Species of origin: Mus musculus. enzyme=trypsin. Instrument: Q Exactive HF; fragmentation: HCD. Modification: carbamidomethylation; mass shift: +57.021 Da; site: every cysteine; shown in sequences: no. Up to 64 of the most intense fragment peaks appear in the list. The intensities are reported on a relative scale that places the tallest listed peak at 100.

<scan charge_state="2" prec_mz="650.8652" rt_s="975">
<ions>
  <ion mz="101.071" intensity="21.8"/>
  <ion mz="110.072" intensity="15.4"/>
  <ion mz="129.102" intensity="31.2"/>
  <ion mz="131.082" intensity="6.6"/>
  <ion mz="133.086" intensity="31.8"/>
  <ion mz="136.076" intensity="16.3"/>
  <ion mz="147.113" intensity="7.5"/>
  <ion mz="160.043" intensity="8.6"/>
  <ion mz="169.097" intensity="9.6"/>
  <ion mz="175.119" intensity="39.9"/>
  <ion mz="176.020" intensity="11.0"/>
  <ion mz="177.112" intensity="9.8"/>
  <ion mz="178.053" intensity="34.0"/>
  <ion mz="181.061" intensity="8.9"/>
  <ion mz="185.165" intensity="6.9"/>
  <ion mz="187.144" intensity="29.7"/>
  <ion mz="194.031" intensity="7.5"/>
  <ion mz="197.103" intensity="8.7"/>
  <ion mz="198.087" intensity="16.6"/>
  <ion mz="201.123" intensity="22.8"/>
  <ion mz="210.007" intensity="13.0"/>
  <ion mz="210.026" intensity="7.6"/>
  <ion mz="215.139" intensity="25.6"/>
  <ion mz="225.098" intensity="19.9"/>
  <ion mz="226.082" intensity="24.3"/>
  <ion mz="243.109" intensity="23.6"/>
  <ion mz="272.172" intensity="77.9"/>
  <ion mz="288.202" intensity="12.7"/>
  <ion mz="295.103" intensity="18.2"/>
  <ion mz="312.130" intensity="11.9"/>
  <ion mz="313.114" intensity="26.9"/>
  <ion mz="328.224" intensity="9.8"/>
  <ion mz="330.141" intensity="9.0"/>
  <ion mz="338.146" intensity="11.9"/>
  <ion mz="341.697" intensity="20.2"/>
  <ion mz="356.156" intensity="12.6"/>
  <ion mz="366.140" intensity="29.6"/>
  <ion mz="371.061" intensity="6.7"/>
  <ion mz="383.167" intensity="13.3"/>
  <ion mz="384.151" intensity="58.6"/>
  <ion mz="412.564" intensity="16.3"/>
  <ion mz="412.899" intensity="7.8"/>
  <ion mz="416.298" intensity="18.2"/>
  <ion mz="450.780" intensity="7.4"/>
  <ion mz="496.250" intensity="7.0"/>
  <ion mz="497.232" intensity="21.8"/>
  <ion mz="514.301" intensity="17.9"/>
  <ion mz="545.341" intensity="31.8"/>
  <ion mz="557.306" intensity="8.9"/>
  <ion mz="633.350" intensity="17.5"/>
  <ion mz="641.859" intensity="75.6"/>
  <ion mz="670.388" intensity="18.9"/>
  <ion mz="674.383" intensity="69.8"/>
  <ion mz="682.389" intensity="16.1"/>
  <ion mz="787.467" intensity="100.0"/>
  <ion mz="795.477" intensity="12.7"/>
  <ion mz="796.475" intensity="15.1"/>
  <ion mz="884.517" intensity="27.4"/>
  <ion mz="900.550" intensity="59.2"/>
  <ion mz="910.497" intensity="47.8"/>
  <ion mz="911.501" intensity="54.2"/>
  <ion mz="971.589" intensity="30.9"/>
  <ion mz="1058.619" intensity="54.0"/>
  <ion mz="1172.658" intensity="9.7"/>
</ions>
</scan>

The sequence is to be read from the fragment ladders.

The precursor appears at m/z 650.8652 with charge 2+; its neutral mass is 1299.716 Da.

y series | from C-terminus | start H2O + H+ (19.018):
y1 175.119: +156.101 = R
y2 288.202: +113.083 = L/I
y3 416.298: +128.096 = K
y4 545.341: +129.043 = E
y5 674.383: +129.042 = E
y6 787.467: +113.084 = L/I
y7 900.550: +113.083 = L/I
y8 971.589: +71.039 = A
y9 1058.619: +87.030 = S
y10 1172.658: +114.039 = N
MH+ - last y ion: 128.07 = Q

For the b series, read from the N-terminus and start from a proton (1.007):
b2 243.109: +242.102 = a gap that fits N + Q (order open)
b3 330.141: +87.032 = S

With a calculated mass of 1299.715 Da, QNSALLEEKLR is the matched peptide. Caveat: nothing in these steps tells L from I.

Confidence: confident, 99%
Interpreted peaks:
175.12  y(1)
288.20  y(2)
416.30  y(3)
545.34  y(4)
674.38  y(5)
787.47  y(6)
900.55  y(7)
450.78  y(7)^2
971.59  y(8)
1058.62  y(9)
1172.66  y(10)
243.11  b(2)
330.14  b(3)
225.10  b(2)-H2O
226.08  b(2)-NH3
312.13  b(3)-H2O
313.11  b(3)-NH3
383.17  b(4)-H2O
384.15  b(4)-NH3
496.25  b(5)-H2O
497.23  b(5)-NH3
101.07  a(1)
641.86  parent-H2O^2